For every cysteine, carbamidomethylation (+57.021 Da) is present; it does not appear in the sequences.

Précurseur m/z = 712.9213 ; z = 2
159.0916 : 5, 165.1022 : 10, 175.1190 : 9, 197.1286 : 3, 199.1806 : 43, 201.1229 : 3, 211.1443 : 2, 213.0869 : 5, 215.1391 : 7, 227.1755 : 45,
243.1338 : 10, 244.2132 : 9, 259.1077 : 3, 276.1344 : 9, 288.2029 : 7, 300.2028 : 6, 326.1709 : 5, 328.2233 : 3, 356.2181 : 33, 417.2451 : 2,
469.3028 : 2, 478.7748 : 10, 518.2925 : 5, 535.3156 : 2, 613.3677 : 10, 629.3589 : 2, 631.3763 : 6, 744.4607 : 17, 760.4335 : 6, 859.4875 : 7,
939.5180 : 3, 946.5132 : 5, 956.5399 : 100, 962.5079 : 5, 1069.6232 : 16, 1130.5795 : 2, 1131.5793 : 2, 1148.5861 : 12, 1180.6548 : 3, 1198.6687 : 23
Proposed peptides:
1) LLELPDILTELR	0.99
PTMs: none
Elemental formula: C65H113N15O20
Monoisotopic mass: 1423.8286 Da
Error: -0.4 ppm
Intensity explained: 82%
Bonds covered: 10 of 11
Stretches of unproven order: none
Peak identities: {"y1": 175.1190, "y2": 288.2029, "y3": 417.2451, "y4": 518.2925, "y5": 631.3763, "y6": 744.4607, "y7": 859.4875, "y8": 956.5399, "y8++": 478.7748, "y9": 1069.6232, "y9++": 535.3156, "y10": 1198.6687, "b2": 227.1755, "b3": 356.2181, "b4": 469.3028, "y5-H2O": 613.3677, "y8-NH3": 939.5180, "y10-H2O": 1180.6548, "a2": 199.1806, "a3": 328.2233, "internal LT-H2O": 197.1286, "internal LP": 211.1443, "internal PD": 213.0869, "internal LT": 215.1391, "internal LE": 243.1338, "internal LPD": 326.1709}

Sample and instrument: Sample from Entamoeba histolytica HM-1:IMSS. Protein digestion was performed with trypsin. MS instrument: Orbitrap Fusion Lumos.